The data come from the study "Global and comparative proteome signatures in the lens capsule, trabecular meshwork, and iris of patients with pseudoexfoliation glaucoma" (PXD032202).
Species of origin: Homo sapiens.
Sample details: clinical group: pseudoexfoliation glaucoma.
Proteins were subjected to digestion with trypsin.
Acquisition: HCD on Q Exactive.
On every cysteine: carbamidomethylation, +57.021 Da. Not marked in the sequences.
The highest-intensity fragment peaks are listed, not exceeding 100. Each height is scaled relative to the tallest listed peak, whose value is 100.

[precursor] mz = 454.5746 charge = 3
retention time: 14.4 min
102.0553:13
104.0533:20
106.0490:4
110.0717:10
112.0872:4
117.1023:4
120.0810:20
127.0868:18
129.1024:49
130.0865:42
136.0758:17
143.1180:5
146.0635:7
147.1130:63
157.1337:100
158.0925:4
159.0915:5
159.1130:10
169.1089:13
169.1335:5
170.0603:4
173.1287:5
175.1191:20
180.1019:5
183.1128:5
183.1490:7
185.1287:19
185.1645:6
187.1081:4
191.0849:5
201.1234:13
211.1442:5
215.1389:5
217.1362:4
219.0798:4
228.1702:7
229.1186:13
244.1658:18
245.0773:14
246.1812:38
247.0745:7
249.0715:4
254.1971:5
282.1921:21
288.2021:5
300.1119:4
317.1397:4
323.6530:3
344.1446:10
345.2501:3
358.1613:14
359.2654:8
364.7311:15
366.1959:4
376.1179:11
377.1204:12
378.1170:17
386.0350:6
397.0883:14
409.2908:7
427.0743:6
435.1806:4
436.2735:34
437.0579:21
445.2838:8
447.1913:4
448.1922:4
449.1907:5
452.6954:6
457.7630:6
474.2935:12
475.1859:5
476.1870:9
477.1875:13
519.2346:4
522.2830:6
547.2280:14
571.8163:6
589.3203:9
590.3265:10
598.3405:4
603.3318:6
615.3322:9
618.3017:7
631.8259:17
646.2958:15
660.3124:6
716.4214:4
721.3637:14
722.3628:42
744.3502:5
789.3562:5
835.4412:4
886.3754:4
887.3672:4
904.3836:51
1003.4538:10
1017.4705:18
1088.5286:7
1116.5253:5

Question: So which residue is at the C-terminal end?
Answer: Lysine, K.

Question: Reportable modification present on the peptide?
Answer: No modifications to list.

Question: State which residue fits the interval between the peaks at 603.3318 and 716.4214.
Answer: gap=113.0896; residue=leucine or isoleucine (L/I); residue mass=113.0841

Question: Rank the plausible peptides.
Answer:
1. VCRTELEDLVK, high

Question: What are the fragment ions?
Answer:
y1 +K	147.1130
y2 +V	246.1812
y3 +L	359.2654
y4 +D	474.2935
y5 +E	603.3318
y6 +L	716.4214
y10^2+	631.8259
b5	646.2958
b5^2+	323.6530
b8 +LED	1003.4538
b9 +L	1116.5253
y1-H2O	129.1024
y1-NH3	130.0865
y2-H2O	228.1702
a5	618.3017
immonium E	102.0553
immonium R-NH3	112.0872

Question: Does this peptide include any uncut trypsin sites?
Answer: 1 (after R3).

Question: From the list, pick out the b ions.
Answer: b5, b8 and b9.

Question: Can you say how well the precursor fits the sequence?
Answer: The mass error is -0.1 ppm, as the calculated m/z is 454.5746.

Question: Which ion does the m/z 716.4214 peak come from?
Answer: Peak m/z 716.4214 -> y6: the last 6 residues (LEDLVK), charge 1+.